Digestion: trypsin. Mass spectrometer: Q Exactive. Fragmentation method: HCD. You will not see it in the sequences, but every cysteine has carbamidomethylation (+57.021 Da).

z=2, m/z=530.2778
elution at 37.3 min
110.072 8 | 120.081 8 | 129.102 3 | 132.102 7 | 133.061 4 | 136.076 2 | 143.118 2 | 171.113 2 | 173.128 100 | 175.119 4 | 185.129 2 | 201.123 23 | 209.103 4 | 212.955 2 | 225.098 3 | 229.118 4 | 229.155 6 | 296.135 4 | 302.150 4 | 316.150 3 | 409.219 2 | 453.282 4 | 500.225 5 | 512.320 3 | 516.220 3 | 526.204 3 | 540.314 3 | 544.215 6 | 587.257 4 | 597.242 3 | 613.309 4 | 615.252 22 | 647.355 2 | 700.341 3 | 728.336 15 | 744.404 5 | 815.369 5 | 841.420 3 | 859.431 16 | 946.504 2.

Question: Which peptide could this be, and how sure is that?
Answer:
- SLDGFSHALL [99%]

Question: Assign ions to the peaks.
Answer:
- 132.102: y1
- 453.282: y4
- 540.314: y5
- 744.404: y7
- 859.431: y8
- 201.123: b2
- 316.150: b3
- 815.369: b8
- 841.420: y8-H2O
- 173.128: a2
- 185.129: int. AL
- 209.103: int. HA
- 225.098: int. SH
- 229.118: int. LD
- 296.135: int. SHA
- 409.219: int. SHAL
- 110.072: Imm-H
- 120.081: Imm-F

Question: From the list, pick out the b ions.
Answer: b2, b3 and b8.